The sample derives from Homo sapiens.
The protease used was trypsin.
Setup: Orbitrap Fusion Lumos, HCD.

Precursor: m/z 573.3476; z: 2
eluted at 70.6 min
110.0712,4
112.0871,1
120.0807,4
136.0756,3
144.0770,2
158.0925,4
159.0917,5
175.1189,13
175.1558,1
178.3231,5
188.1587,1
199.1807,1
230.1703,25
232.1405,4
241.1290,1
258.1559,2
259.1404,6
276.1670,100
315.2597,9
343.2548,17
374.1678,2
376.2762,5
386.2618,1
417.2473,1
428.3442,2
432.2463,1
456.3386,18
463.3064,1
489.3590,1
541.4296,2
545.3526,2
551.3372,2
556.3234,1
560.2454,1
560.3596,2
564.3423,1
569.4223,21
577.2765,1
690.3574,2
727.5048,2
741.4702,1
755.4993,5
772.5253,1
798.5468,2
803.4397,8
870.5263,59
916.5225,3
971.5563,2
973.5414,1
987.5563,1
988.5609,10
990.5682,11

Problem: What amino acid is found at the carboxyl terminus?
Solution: Arginine (R).

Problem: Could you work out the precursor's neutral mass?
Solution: A neutral mass of 1144.681 Da follows from (m/z − 1.00728) × 2.

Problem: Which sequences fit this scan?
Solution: {"[TMT6plex]-ILLWDTR": "confident"}

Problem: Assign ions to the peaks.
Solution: 276.1670: y2 | 870.5263: b5 | 230.1703: cleaved tag | 569.4223: b3 | 456.3386: b2 | 343.2548: b1 | 175.1189: y1 | 315.2597: a1 | 803.4397: y6 | 259.1404: y2-NH3 | 159.0917: immonium W | 755.4993: b4 | 158.0925: y1-NH3 | 690.3574: y5 | 727.5048: a4 | 428.3442: a2 | 258.1559: y2-H2O | 541.4296: a3 | 374.1678: y3-NH3 | 560.2454: y4-NH3 | 564.3423: prec-H2O(2+) | 577.2765: y4 | 112.0871: immonium R-NH3

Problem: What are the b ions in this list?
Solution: b1, b2, b3, b4 and b5.